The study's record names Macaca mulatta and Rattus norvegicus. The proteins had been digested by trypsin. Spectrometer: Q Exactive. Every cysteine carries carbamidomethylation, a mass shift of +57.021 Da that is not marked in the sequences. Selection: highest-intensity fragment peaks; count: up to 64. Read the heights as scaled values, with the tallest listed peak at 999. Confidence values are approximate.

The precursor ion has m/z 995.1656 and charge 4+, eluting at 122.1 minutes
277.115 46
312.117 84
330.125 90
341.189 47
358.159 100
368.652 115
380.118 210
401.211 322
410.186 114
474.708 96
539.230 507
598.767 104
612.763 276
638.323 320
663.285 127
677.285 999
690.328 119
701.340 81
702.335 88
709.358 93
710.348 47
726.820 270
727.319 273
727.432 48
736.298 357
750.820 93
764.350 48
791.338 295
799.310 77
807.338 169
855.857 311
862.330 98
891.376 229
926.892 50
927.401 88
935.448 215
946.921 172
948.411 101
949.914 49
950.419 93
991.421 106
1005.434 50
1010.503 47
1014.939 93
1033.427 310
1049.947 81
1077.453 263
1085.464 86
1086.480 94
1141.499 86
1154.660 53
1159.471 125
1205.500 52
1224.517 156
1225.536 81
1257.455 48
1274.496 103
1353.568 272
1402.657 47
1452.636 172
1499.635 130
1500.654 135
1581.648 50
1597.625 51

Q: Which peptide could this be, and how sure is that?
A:
- RPSPHDEEEFEVEEAAEAQAEPKDGS[Phospho]PEAPAS[Phospho]PER: 0.99

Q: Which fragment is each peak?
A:
  277.115 internal-EF
  312.117 internal-EEA-H2O
  330.125 internal-EEA
  341.189 b3
  358.159 internal-EVE
  368.652 y6++
  401.211 y3
  410.186 b7++
  474.708 b8++
  539.230 b9++
  612.763 b10++
  638.323 y6-H3PO4
  677.285 b11++
  690.328 b6
  709.358 y7-H3PO4
  726.820 b12++
  727.319 b12++ 13C
  736.298 y6
  791.338 b13++
  799.310 y14++
  807.338 y7
  855.857 b14++
  891.376 b15++
  926.892 b16++
  927.401 b16++ 13C
  935.448 y9-H3PO4
  948.411 b8
  949.914 y18-H3PO4++
  950.419 y18-H3PO4++ 13C
  991.421 b17++
  1033.427 y9
  1049.947 y20-H3PO4++
  1077.453 b9
  1085.464 y21-H3PO4++
  1159.471 y11-H3PO4
  1224.517 b10
  1257.455 y11
  1274.496 y34+++
  1353.568 b11
  1452.636 b12
  1499.635 y14-H3PO4
  1597.625 y14

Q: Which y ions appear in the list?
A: y3, y6, y7, y9, y11, y14 and y34.

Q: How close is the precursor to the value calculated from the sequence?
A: Error in ppm: +0.5 (calculated m/z 995.1651).

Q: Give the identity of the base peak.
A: The ion b11++ gives the peak at m/z 677.285; it corresponds to the first 11 residues (RPSPHDEEEFE), charge 2+.

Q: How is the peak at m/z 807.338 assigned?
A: m/z 807.338 is y7: the last 7 residues (APASPER), charge 1+.